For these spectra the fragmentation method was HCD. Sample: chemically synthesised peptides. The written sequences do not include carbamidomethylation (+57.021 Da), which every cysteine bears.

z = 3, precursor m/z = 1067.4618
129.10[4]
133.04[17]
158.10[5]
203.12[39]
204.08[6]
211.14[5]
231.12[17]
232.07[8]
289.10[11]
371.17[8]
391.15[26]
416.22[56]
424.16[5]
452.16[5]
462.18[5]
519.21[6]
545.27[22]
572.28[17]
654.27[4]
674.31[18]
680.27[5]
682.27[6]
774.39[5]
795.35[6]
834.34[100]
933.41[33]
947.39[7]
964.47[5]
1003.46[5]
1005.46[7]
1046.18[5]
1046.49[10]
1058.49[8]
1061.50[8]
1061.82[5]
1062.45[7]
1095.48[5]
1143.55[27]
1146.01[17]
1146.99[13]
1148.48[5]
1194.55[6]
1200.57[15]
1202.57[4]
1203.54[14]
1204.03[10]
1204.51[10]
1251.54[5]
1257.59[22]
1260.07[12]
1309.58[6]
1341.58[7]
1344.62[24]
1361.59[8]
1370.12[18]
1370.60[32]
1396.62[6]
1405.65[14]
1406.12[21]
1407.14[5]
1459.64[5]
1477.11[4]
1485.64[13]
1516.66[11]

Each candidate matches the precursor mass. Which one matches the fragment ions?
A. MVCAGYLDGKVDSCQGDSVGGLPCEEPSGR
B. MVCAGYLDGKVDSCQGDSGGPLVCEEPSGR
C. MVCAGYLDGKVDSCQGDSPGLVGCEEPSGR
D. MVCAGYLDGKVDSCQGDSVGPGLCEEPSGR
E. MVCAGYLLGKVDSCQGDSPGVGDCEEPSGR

B; MVCAGYLDGKVDSCQGDSGGPLVCEEPSGR.

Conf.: very high, 99%
Peaks accounted for:
- y7+, 834.34
- y4+, 416.22
- a2+, 203.12
- y8+, 933.41
- y10+, 1143.55
- b3+, 391.15
- y13+, 1344.62
- y5+, 545.27
- y12+, 1257.59
- y26++, 1370.12
- y6+, 674.31
- y22++, 1146.01
- y10++, 572.28
- b2+, 231.12
- C(cam) immonium, 133.04
- y11+, 1200.57
- y23++, 1203.54
- y28++, 1485.64
- y24++, 1260.07
- internal CQ, 289.10
- y15+, 1516.66
- y9+, 1046.49
- internal CA, 232.07
- y26-NH3++, 1361.59
- y25++, 1341.58
- b6+, 682.27
- b12+, 1309.58
- b11+, 1194.55
- b7+, 795.35
- internal CA-CO, 204.08
- b13+, 1396.62
- b5+, 519.21
- y24-NH3++, 1251.54
- internal PL, 211.14
- b4+, 462.18
- internal CAGY, 452.16
- b10+, 1095.48
- y14+, 1459.64
- y28-NH3++, 1477.11
- a6+, 654.27